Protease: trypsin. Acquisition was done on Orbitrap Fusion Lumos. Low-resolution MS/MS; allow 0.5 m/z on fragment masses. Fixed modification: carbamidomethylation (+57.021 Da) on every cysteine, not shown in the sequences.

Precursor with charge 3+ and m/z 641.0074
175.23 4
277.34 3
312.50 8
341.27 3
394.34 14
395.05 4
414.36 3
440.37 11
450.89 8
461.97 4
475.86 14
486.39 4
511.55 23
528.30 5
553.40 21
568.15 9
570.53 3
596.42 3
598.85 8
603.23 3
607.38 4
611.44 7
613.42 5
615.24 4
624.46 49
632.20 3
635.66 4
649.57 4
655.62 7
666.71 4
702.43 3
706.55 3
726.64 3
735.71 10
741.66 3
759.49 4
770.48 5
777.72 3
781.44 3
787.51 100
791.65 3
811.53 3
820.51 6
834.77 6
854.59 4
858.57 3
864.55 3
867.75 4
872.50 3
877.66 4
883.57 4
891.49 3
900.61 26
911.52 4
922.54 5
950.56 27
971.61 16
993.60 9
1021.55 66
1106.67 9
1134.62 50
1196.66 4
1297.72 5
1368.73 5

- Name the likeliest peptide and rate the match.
  DAARPLYYALYALQHR, 0.99

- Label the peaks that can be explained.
  175.23  y1
440.37  y3
553.40  y4
277.34  y4++
900.61  y7
450.89  y7++
971.61  y8
486.39  y8++
414.36  b4
950.56  b8
475.86  b8++
1021.55  b9
511.55  b9++
1368.73  b12
741.66  b13++
883.57  y7-NH3
596.42  a6
759.49  a7
993.60  a9
1106.67  a10
394.34  b7++ or y6++
568.15  y9++ or b10++
624.46  y5 or b6
787.51  y6 or b7
1134.62  y9 or b10

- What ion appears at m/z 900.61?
  Ion: y7. m/z: 900.61. Corresponds to the last 7 residues (LYALQHR), charge 1+.

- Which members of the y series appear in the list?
  y1, y3, y4, y7 and y8.